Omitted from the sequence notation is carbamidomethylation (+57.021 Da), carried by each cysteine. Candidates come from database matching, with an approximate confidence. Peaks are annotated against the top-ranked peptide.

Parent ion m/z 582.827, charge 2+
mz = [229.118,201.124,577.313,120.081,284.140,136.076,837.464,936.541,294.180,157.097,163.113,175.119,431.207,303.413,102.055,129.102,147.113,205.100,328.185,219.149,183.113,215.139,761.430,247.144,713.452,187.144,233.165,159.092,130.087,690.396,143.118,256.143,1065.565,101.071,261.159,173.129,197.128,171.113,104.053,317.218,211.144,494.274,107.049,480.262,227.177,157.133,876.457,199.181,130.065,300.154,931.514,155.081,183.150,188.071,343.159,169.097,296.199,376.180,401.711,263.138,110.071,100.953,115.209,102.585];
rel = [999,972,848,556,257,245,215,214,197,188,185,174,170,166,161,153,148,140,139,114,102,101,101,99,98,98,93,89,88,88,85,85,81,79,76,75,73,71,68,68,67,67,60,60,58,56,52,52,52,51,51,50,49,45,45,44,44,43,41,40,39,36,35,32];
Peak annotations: y1 +K = 147.113, y2 +F = 294.180, y3 +W = 480.262, y4 +P = 577.313, y5 +L = 690.396, y6 +F = 837.464, y7 +V = 936.541, y8 +E = 1065.565, b2 +VE = 229.118, b3 +V = 328.185, y1-H2O = 129.102, y1-NH3 = 130.087, a2 = 201.124, internal LP-CO = 183.150, internal LP = 211.144, internal VF-CO = 219.149, internal FL-CO = 233.165, internal VF = 247.144, internal PW-CO = 256.143, internal FL = 261.159, internal PW = 284.140, internal PWF = 431.207, E immonium = 102.055, F immonium = 120.081, W immonium = 159.092
Call: VEVFLPWFK [almost certain]
Modifications: none; Formula: C61H85N11O12; Calculated monoisotopic mass: 1163.6379 Da; Share of listed intensity explained: 66%; Bond coverage: 8 of 8; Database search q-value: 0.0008; Protein match: SPI3C (Serpinb6c, Q8VHQ0); Protein positions: 276-284; Species: Mus musculus; Precursor neutral mass: 1163.639 Da; Stretches of unproven order: none

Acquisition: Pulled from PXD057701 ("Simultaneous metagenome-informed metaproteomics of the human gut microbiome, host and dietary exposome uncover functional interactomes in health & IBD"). The study covers Homo sapiens and Mus musculus. Enzymatic digestion was performed using trypsin. Fragmentation technique: HCD.